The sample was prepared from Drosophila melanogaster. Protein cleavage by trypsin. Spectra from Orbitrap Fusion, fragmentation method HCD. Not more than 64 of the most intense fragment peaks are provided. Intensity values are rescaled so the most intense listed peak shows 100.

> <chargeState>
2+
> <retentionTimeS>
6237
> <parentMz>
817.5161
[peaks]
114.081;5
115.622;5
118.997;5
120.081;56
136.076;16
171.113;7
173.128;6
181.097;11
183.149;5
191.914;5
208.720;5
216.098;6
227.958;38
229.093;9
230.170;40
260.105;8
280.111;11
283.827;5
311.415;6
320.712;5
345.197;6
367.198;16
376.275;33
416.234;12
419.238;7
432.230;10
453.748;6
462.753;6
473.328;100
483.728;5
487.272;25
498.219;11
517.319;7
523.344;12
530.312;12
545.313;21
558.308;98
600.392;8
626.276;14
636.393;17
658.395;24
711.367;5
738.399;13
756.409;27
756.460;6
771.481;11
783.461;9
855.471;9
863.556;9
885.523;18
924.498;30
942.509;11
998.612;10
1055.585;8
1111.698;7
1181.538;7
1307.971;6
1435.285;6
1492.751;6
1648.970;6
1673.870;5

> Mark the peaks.
y1 at 376.275, y2 at 523.344, y5 at 863.556, b1 at 345.197, b2 at 432.230, b3 at 545.313, b4 at 658.395, b5 at 771.481, b6 at 885.523, b7 at 998.612, b8 at 1111.698, a3 at 517.319, imm F at 120.081, cleaved tag at 230.170

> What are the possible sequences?
(+229.16)-DSILLNILFK(+229.16) (0.99)

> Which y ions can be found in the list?
y1, y2 and y5.

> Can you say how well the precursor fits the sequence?
The calculated value is m/z 817.5183, and the resulting error is -2.7 ppm.

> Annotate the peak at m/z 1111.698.
The peak at m/z 1111.698 is assigned to b8, which represents the first 8 residues (DSILLNIL), charge 1+.

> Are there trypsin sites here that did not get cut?
The peptide contains none.